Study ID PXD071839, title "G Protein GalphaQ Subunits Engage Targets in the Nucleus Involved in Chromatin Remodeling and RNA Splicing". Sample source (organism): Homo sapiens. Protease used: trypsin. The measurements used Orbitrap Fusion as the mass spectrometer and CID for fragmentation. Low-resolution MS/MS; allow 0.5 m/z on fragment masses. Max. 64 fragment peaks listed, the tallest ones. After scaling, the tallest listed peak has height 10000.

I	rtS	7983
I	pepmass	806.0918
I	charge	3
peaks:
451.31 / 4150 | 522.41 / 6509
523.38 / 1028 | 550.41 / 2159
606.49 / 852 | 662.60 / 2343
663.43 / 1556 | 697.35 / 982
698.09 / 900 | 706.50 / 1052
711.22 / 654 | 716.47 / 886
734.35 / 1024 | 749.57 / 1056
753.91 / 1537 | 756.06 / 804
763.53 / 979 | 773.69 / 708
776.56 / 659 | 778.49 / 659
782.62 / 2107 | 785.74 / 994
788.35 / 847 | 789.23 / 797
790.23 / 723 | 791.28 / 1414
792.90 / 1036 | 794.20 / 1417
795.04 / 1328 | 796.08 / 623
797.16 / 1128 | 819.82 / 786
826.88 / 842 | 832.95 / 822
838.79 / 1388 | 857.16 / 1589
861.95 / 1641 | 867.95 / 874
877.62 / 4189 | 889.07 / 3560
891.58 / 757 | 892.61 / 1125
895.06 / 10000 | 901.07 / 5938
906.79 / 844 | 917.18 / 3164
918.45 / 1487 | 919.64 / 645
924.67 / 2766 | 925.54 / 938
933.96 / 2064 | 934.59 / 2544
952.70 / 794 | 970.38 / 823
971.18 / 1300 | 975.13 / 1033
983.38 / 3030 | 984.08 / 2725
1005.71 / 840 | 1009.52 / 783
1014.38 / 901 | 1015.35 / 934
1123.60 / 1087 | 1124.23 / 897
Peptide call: [TMTpro]-YFHDDDNLSLNDLVK[TMTpro]
Match confidence: very strong, 99%
Close rivals: none found
PTMs: a TMTpro tag on the N-terminus and a TMTpro tag on K15; Calculated mass: 2415.2567 Da; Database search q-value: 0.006; Taxon: Homo sapiens; Measured neutral mass: 2415.254 Da
Marked peaks: 451.31 (y1), 550.41 (y2), 606.49 (b7^2+), 706.50 (b9^2+), 734.35 (b3-H2O), 778.49 (y4), 819.82 (b11^2+), 832.95 (y12^2+), 877.62 (b12^2+), 892.61 (y5), 933.96 (b13^2+), 983.38 (b14^2+), 1005.71 (y6)